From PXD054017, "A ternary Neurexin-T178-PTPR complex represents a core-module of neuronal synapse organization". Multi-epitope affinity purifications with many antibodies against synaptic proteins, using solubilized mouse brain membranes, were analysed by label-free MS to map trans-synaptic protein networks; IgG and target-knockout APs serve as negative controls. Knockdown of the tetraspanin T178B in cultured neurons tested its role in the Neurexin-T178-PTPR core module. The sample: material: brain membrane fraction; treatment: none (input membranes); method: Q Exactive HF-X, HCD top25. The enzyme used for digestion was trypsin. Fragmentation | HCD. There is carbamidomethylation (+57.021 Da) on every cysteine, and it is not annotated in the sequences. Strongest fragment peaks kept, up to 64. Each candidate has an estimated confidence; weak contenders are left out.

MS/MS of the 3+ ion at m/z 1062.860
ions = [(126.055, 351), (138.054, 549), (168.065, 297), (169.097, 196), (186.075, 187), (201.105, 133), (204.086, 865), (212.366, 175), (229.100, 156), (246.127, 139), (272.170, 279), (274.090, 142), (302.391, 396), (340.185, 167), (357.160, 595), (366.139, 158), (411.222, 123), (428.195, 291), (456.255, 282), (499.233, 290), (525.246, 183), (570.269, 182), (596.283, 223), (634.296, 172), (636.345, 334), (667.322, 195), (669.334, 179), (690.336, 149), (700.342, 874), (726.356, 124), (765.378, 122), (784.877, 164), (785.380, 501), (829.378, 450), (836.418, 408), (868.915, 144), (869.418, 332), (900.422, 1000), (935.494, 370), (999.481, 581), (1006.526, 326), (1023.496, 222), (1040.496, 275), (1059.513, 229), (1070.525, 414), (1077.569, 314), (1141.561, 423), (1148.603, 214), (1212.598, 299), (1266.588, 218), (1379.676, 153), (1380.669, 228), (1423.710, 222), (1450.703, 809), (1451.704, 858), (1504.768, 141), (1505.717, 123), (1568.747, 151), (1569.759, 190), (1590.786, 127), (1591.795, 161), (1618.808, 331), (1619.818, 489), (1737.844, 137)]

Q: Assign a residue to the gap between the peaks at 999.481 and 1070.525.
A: Subtraction gives 71.044, which matches the residue mass of alanine (A) (71.037).

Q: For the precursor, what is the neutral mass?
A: 3185.558 Da, which is the difference m/z − 1.00728 multiplied by 3.

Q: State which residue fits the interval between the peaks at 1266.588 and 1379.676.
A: The spacing comes out at 113.088. That corresponds to leucine or isoleucine (L/I), residue mass 113.084.

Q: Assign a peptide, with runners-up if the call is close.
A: {"LGAEEERPGTPELAPAPMQAAAVAEPM[+15.9949]PSPR": "near certain, 99%"}

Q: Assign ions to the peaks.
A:
internal AP: 169.097
internal PM-CO: 201.105
internal PM: 229.100
y2: 272.170
internal PEL: 340.185
internal PMQ: 357.160
internal PELA: 411.222
internal APMQ: 428.195
y4: 456.255
internal PMQAA: 499.233
internal PAPMQ: 525.246
internal PMQAAA: 570.269
internal PAPMQA: 596.283
y6-CH4SO: 636.345
b13^2: 690.336
y6: 700.342
b15-H2O^2: 765.378
y15^2: 784.877
b7: 785.380
y7: 829.378
y8-CH4SO: 836.418
y17^2: 868.915
y8: 900.422
y9-CH4SO: 935.494
y9: 999.481
y10-CH4SO: 1006.526
b20^2: 1023.496
b10: 1040.496
y10: 1070.525
y11-CH4SO: 1077.569
y11: 1141.561
y12-CH4SO: 1148.603
y12: 1212.598
b12: 1266.588
b13: 1379.676
b13+i: 1380.669
b14: 1450.703
b14+i: 1451.704
y15-CH4SO: 1504.768
y15: 1568.747
y15+i: 1569.759
a16: 1590.786
a16+i: 1591.795
b16: 1618.808
b16+i: 1619.818

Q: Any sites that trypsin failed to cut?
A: None present.

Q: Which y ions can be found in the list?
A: y2, y4, y6, y7, y8, y9, y10, y11, y12, y15 and y17.

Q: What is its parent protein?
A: SH3 and multiple ankyrin repeat domains protein 3 (Shank3, Q4ACU6, Mus musculus), residues 1225 to 1255.